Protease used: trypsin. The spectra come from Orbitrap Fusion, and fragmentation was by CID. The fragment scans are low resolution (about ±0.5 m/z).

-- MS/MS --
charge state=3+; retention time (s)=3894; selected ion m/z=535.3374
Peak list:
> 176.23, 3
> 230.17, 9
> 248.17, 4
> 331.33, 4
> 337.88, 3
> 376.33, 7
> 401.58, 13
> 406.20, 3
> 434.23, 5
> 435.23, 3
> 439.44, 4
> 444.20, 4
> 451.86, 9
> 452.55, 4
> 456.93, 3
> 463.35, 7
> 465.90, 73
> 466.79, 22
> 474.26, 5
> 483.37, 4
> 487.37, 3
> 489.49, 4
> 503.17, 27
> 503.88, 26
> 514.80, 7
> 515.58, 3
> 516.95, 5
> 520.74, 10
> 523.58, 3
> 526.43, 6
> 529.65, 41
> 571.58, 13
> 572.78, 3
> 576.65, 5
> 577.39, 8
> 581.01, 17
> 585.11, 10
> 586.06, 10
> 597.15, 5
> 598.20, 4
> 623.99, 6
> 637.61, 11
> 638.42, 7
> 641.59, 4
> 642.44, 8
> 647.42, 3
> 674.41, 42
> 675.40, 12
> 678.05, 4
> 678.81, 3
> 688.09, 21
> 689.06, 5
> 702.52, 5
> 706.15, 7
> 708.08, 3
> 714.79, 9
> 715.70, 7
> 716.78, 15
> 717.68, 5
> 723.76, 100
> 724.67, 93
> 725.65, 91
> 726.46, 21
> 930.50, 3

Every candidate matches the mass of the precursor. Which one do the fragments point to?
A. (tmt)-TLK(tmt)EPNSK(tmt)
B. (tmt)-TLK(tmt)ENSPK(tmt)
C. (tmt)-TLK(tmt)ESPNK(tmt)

(tmt)-TLK(tmt)EPNSK(tmt) (A). Number of matched b and y ions: 14 for A, 10 for B and 10 for C.

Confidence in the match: 99%
Fragment annotation: 465.90 (b4++); 674.41 (y4); 529.65 (p-H2O+++); 581.01 (y6++); 571.58 (b6++); 401.58 (b3++); 675.40 (y4 isotope); 637.61 (y7++); 577.39 (y3); 376.33 (y1); 463.35 (y2); 444.20 (b2); 331.33 (b1); 930.50 (b4); 337.88 (y4++)